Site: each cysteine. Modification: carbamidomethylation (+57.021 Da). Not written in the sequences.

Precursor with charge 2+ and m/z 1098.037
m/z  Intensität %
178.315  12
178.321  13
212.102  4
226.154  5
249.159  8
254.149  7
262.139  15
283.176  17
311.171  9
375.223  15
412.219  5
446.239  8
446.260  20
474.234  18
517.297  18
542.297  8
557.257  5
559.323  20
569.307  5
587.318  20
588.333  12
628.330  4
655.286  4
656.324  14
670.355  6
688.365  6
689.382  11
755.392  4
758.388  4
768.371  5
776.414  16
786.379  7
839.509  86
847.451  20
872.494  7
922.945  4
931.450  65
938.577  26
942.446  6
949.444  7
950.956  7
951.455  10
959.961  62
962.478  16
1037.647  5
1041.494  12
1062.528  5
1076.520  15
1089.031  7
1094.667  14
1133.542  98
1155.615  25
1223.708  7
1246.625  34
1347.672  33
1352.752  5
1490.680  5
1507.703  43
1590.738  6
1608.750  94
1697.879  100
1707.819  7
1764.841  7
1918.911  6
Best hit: IYGPGVTCTIGNDASTAAALDK
Match probability: 99%
Chemical formula: C93H151N25O34S
Intensity explained: 64%
Backbone bonds with an ion: 20 of 21
Order not shown by the fragments: D21-K22
Annotation:
mz,ion
212.102,internal GPG
249.159,a2
254.149,internal PGV
262.139,y2
311.171,internal GPGV
375.223,y3
446.260,y4
517.297,y5
559.323,a6
569.307,b6-H2O
587.318,b6
588.333,y6
670.355,b7-H2O
688.365,b7
689.382,y7
776.414,y8
847.451,y9
922.945,y19-NH3²⁺
931.450,y19²⁺
949.444,b9
950.956,y20-H2O²⁺
951.455,y20-NH3²⁺
959.961,y20²⁺
962.478,y10
1041.494,y21²⁺
1062.528,b10
1076.520,y11
1089.031,parent-H2O²⁺
1133.542,y12
1246.625,y13
1347.672,y14
1490.680,y15-NH3
1507.703,y15
1608.750,y16
1707.819,y17
1764.841,y18
1918.911,y20

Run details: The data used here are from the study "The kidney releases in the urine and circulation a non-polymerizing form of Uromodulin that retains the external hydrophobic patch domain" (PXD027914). The sample: organism: Homo sapiens; method: Orbitrap Fusion Lumos, trypsin digest, EThcD. Digestion of the proteins employed trypsin. Spectra were acquired by HCD fragmentation.